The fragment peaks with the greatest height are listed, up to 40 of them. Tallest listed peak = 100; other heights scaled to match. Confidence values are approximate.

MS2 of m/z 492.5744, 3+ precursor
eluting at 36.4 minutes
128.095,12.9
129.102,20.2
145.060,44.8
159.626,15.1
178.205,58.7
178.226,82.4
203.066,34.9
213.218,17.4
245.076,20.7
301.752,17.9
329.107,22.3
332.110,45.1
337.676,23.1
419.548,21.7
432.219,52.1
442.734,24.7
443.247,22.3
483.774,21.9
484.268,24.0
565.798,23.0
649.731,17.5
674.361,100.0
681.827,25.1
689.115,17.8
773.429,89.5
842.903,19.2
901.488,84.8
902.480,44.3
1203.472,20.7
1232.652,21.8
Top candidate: SGSDEVQVK(gg)QER
Certainty: highly likely
Modifications: a diglycine remnant of ubiquitin on K9 | Elemental formula: C58H98N20O25 | Theoretical neutral mass: 1474.7012 Da | Precursor mass error: +0.1 ppm | Cleavages seen: 5 of 11 | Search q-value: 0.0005 | Protein match: Complement C3 (C3, Q2UVX4) | Precursor neutral mass: 1474.701 Da
Fragment matches:
m/z 432.22: y3
m/z 674.36: y4
m/z 773.43: y5
m/z 901.49: y6
m/z 145.06: b2
m/z 442.73: y6-NH3 2+
m/z 329.11: b4-H2O
m/z 332.11: internal SDE

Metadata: The sample is from Homo sapiens. Sample conditions: strain: HEK293T; material: cells; extract: K-ε-GG ubiquitin remnant peptide enrichment. The protease used was trypsin. Data were collected with HCD fragmentation on Orbitrap Fusion Lumos.